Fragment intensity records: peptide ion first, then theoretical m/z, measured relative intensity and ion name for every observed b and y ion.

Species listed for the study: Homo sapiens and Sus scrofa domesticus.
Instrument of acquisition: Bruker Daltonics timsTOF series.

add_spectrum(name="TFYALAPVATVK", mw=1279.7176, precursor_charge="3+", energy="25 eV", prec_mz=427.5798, mz_array=[246.181, 249.123, 347.229, 412.187, 418.266, 483.224, 517.334, 596.308, 614.387, 685.424, 798.508, 869.545], intensity_array=[50, 30, 7, 73, 45, 46, 100, 46, 67, 36, 53, 37], assignment=["y2", "b2", "y3", "b3", "y4", "b4", "y5", "b5", "y6", "y7", "y8", "y9"])

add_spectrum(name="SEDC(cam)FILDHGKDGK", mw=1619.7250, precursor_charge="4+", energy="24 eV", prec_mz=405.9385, mz_array=[217.082, 319.161, 332.109, 378.685, 435.227, 447.256, 492.139, 504.278, 639.208, 641.337, 702.832, 756.363, 869.448], intensity_array=[42, 34, 44, 44, 100, 14, 58, 47, 53, 35, 44, 26, 14], assignment=["b2", "y3", "b3", "y7++", "y8++", "y4", "b4", "y5", "b5", "y6", "y12++", "y7", "y8"])

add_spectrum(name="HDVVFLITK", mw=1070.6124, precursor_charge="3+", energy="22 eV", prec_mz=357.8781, mz_array=[248.160, 253.093, 352.162, 361.245, 451.230, 474.329, 598.298, 621.397], intensity_array=[39, 49, 100, 100, 59, 32, 39, 39], assignment=["y2", "b2", "b3", "y3", "b4", "y4", "b5", "y5"])

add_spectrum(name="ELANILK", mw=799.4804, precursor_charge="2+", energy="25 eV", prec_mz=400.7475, mz_array=[260.197, 373.281, 428.214, 487.324, 541.298, 558.361, 671.445], intensity_array=[31, 31, 44, 92, 17, 100, 21], assignment=["y2", "y3", "b4", "y4", "b5", "y5", "y6"])

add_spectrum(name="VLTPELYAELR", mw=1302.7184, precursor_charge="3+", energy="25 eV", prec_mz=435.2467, mz_array=[288.203, 314.207, 411.260, 417.246, 488.283, 495.766, 540.303, 651.346, 653.387, 764.430, 893.473, 990.525], intensity_array=[85, 46, 38, 48, 96, 100, 48, 80, 47, 63, 17, 68], assignment=["y2", "b3", "b4", "y3", "y4", "y8++", "b5", "y5", "b6", "y6", "y7", "y8"])